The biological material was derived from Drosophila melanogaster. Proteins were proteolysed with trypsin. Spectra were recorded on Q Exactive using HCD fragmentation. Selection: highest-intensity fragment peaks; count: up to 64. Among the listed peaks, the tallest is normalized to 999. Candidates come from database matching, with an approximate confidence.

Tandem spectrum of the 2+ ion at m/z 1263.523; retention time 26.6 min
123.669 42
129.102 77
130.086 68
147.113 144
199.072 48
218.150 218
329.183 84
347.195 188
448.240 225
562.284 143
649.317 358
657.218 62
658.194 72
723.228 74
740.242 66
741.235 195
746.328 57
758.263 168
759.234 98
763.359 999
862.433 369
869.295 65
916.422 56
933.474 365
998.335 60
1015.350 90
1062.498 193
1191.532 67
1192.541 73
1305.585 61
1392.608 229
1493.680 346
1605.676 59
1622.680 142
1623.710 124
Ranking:
1) ESDDNNTQETSNEEAVNSNTEAK | very high
PTMs: none | Intensity explained: 86% | Protein's organism: Drosophila melanogaster | Precursor neutral mass: 2525.031 Da | Stretches of unproven order: E1-E9
Peak labels:
123.669 42 ?
129.102 77 y1-H2O
130.086 68 y1-NH3
147.113 144 y1
199.072 48 b2-H2O
218.150 218 y2
329.183 84 y3-H2O
347.195 188 y3
448.240 225 y4
562.284 143 y5
649.317 358 y6
657.218 62 b6-H2O
658.194 72 b6-NH3
723.228 74 ?
740.242 66 ?
741.235 195 ?
746.328 57 y7-NH3
758.263 168 b7-H2O
759.234 98 b7-NH3
763.359 999 y7
862.433 369 y8
869.295 65 ?
916.422 56 y9-NH3
933.474 365 y9
998.335 60 ?
1015.350 90 b9-H2O
1062.498 193 y10
1191.532 67 y11
1192.541 73 y11 isotope
1305.585 61 y12
1392.608 229 y13
1493.680 346 y14
1605.676 59 y15-NH3
1622.680 142 ?
1623.710 124 ?